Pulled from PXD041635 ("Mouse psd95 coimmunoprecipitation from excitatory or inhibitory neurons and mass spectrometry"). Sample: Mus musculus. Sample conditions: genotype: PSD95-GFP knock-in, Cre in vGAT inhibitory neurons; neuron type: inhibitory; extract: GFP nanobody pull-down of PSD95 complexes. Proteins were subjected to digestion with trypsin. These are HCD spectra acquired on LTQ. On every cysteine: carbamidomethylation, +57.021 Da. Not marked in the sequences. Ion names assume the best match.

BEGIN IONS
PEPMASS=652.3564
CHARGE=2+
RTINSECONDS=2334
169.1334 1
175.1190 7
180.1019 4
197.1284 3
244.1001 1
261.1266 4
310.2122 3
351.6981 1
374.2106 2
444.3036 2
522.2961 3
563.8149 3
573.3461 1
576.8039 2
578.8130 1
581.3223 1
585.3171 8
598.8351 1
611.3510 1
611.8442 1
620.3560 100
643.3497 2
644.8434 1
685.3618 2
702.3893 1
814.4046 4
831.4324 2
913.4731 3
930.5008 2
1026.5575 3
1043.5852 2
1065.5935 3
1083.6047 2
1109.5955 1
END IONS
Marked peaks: y1 (175.12), b2-64 (197.13), b2 (261.13), b3-64 (310.21), y5^2 (351.70), b3 (374.21), y3 (444.30), y8^2 (522.30), y4 (573.35), prec-64^2 (620.36), prec-18^2 (643.35), y5-17 (685.36), y5 (702.39), y6-17 (814.40), y6 (831.43), y7-17 (913.47), y7 (930.50), y8-17 (1026.56), y8 (1043.59), b9-64 (1065.59)
First choice: LM[+15.9949]LVEEELRR (prob. 99%)
Chemical formula: C55H98N16O18S
Calculated monoisotopic mass: 1302.6966 Da
Explained intensity: 83%
Backbone bonds with an ion: 7 of 9
Protein: Ras/Rap GTPase-activating protein SynGAP (Syngap1, F6SEU4)
Precursor neutral mass: 1302.698 Da